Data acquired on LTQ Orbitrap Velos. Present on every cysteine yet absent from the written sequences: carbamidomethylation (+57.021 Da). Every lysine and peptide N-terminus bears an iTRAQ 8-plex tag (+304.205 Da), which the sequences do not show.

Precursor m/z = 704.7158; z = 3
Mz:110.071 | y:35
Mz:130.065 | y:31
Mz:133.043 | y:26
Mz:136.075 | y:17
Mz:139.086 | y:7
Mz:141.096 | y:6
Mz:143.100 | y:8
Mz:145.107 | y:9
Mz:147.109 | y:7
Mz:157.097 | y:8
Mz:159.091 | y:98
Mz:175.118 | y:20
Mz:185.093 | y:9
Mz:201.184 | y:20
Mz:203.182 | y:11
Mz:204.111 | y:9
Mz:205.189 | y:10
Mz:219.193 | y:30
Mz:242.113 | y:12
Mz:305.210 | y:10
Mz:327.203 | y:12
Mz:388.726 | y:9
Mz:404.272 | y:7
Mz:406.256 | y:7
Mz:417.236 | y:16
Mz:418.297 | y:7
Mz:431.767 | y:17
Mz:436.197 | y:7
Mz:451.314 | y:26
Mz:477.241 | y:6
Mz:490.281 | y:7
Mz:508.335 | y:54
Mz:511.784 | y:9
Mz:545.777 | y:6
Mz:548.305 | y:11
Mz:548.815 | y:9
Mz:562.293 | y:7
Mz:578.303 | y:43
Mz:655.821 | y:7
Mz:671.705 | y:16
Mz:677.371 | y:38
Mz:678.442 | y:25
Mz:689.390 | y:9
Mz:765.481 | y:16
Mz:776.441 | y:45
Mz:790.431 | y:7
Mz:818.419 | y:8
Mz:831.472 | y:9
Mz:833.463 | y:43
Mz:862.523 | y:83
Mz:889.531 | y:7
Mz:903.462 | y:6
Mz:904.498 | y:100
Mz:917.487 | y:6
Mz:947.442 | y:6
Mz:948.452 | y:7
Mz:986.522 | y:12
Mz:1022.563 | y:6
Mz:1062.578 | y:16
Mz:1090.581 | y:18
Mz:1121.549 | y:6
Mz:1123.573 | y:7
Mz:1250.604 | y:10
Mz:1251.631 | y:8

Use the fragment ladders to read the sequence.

Converting the precursor at m/z 704.7158 (3+) to neutral mass gives 2111.126 Da.

y ions, from the C-terminus, starting at water plus a proton (19.018):
y1 451.314: +432.296 = K(+304.21)
y2 508.335: +57.021 = G
y4 678.442: +170.107 = a mass that would fit A + V, or G + L/I
y5 765.481: +87.039 = S
y6 862.523: +97.042 = P
y7 1022.563: +160.040 = C(+57.02)
What is left from the last y ion to MH+: 1089.57 = a gap that this step does not resolve

The b series goes from the N-terminus, and its starting value is a proton (1.007):
b1 406.256: +405.249 = T with the terminal +304.21
b3 578.303: +172.047 = a mass that would fit D + G
b4 677.371: +99.068 = V
b5 776.441: +99.070 = V
b6 833.463: +57.022 = G
b7 904.498: +71.035 = A
b8 1090.581: +186.083 = W
b9 1250.604: +160.023 = C(+57.02)

Combined: T<gap 172.047>VVGAWCPS<gap 170.107>GK. These steps give only the mass of each gap.

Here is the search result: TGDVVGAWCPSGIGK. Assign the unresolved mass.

GD accounts for the 172.047 gap (calc. 172.048).
GI accounts for the 170.107 gap (calc. 170.106).
Peptide mass: 2111.129 Da (calculated).

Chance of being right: 99%
Labelled peaks: 904.498: b7, 159.091: imm W, 862.523: y6, 508.335: y2, 776.441: b5, 578.303: b3, 833.463: b6, 677.371: b4, 133.043: imm C(cam), 451.314: y1, 678.442: y4, 1090.581: b8, 431.767: y6(2+), 1062.578: a8, 765.481: y5, 327.203: internal VVGA, 242.113: internal PSG, 1250.604: b9, 305.210: tag ion, 511.784: y7(2+), 185.093: internal PS, 157.097: internal VG, 406.256: b1, 1022.563: y7